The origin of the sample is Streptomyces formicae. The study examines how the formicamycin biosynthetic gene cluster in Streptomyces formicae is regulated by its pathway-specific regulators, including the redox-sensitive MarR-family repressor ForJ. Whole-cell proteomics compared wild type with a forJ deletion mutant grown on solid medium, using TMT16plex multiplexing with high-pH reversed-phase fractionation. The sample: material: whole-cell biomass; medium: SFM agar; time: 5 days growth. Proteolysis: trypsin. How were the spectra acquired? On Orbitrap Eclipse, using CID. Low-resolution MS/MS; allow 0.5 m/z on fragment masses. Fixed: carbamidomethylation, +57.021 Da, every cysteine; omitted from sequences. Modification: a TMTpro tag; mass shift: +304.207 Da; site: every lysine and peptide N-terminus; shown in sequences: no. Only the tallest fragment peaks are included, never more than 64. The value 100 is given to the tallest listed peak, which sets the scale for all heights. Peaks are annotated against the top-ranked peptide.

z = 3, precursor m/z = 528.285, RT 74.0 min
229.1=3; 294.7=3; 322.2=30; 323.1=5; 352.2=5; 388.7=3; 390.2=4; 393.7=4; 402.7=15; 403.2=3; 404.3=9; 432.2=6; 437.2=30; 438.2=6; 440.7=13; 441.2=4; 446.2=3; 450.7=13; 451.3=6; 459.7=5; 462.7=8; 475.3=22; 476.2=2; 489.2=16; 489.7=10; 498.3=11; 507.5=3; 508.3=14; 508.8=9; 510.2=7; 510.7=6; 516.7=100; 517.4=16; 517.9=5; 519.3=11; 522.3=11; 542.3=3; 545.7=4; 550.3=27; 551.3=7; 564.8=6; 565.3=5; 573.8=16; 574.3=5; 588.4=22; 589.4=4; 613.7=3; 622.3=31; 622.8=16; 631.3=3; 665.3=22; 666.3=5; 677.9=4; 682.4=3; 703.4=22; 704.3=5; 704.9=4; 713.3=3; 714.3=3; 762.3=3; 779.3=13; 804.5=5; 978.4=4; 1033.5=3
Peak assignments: 322.2 = y2 | 437.2 = y3 | 550.3 = y4 | 665.3 = y5 | 779.3 = y6 | 390.2 = y6++ | 440.7 = y7++ | 498.3 = y8++ | 404.3 = b1 | 475.3 = b2 | 588.4 = b3 | 703.4 = b4 | 804.5 = b5 | 402.7 = b5++ | 459.7 = b6++ | 1033.5 = b7 | 517.4 = b7++ | 573.8 = b8++ | 704.9 = b10++ | 762.3 = y6-NH3 | 978.4 = y8-NH3 | 489.2 = y8-H2O++ | 450.7 = b6-H2O++ | 508.3 = b7-H2O++ | 622.3 = b9-H2O++ | 522.3 = prec-H2O+++ | 438.2 = y3 13C | 476.2 = b2 13C | 551.3 = y4 13C | 589.4 = b3 13C | 666.3 = y5 13C | 704.3 = b4 13C
Rank 1: VALDTNDIDFR
Confidence in the match: near certain, 99%
Mods: only the fixed ones; Chemical formula: C63[13C]7H112N16[15N]2O23; Theoretical neutral mass: 1581.8323 Da; Share of listed intensity explained: 61%; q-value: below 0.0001; From protein: NADH-quinone oxidoreductase (KY5_4713, A0A291QDF5); Residues: 355-365; Precursor neutral mass: 1581.833 Da; Order not shown by the fragments: none